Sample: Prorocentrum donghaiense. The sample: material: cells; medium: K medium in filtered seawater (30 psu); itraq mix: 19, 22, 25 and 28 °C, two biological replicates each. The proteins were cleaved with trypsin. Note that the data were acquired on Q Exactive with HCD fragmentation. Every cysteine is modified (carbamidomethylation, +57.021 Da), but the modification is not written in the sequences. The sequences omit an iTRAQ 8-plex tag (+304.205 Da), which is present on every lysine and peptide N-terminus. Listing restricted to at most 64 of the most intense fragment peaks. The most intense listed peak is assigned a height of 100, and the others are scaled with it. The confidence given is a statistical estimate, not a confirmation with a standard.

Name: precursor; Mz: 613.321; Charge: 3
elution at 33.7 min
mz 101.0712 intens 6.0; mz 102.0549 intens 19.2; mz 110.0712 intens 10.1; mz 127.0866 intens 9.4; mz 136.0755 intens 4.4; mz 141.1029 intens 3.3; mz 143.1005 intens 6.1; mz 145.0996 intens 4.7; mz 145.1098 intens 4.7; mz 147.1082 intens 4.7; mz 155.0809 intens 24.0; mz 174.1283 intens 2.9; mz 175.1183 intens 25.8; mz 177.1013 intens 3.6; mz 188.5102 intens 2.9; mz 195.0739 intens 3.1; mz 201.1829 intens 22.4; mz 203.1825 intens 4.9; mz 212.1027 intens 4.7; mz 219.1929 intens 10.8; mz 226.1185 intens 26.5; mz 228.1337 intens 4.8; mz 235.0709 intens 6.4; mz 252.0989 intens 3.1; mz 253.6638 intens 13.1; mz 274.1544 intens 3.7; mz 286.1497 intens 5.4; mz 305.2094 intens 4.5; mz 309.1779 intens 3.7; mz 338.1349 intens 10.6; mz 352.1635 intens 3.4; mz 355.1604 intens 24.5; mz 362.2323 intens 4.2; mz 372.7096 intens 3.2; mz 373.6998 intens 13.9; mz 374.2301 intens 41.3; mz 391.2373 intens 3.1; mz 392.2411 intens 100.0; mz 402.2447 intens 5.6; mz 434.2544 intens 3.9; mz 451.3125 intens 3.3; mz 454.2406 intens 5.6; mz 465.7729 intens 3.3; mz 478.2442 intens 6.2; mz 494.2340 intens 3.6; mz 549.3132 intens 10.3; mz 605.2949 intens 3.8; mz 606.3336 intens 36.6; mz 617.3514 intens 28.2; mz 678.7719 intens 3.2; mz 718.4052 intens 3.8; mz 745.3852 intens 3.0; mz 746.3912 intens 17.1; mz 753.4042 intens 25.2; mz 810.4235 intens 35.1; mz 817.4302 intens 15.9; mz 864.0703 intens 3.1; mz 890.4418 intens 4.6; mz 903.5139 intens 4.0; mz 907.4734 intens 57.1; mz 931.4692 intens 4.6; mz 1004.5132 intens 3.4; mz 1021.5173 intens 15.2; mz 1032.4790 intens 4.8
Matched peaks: 175.1183 y(1), 402.2447 y(3), 549.3132 y(4), 606.3336 y(5), 753.4042 y(6), 810.4235 y(7), 907.4734 y(8), 454.2406 y(8)²⁺, 1021.5173 y(9), 392.2411 b(1), 617.3514 b(3), 746.3912 b(4), 817.4302 b(5), 931.4692 b(6), 286.1497 y(2)-NH3, 890.4418 y(8)-NH3, 718.4052 a(4), 127.0866 internal-PG-CO, 155.0809 internal-PG, 212.1027 internal-NP, 226.1185 internal-PQ, 228.1337 internal-VQ, 352.1635 internal-FGF, 355.1604 internal-PQE, 101.0712 Imm-Q, 102.0549 Imm-E, 305.2094 whole tag
Best hit: SPQEANPGFGFVQR [confident, 99%]
PTMs: only the fixed ones
Formula: C75[13C]7H124N23[15N]O24
Theoretical neutral mass: 1836.9426 Da
Explained intensity: 69%
Bonds covered: 11 of 13